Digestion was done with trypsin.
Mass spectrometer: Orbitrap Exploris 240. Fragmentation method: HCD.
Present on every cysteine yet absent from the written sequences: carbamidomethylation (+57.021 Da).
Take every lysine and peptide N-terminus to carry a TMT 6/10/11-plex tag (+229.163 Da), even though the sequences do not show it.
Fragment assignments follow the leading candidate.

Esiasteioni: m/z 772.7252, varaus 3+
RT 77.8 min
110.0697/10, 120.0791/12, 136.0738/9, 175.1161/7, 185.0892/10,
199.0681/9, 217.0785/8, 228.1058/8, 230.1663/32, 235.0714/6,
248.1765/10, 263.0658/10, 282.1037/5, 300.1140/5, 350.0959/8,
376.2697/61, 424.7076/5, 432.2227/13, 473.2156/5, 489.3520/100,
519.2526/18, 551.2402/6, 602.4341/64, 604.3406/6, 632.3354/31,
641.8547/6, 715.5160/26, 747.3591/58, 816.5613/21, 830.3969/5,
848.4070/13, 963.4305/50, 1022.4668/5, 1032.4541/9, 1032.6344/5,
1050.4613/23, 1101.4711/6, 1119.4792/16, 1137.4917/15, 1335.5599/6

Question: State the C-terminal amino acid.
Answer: K = lysine.

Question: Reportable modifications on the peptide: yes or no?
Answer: Yes. What should be reported: oxidation on M10.

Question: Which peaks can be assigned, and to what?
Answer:
y1 376.27
y2 489.35
y3 602.43
y4 715.52
y5 816.56
y7 1032.63
b2 432.22
b3 519.25
b4 632.34
b5 747.36
b6 848.41
b7 963.43
b8 1050.46
b9 1137.49
b6-H2O 830.40
b8-H2O 1032.45
b9-H2O 1119.48
b11-CH4SO 1335.56
a4 604.34
a8 1022.47
DT-H2O internal 199.07
DT internal 217.08
SM(ox) internal 235.07
M(ox)D internal 263.07
SM(ox)D internal 350.10
cleaved tag 230.17

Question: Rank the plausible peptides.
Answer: {"SDSLDTDSSM(ox)DTTLILK": 0.99}

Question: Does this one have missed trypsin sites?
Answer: None present.

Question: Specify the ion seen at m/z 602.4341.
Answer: m/z 602.4341 = y3; the last 3 residues (ILK), charge 1+.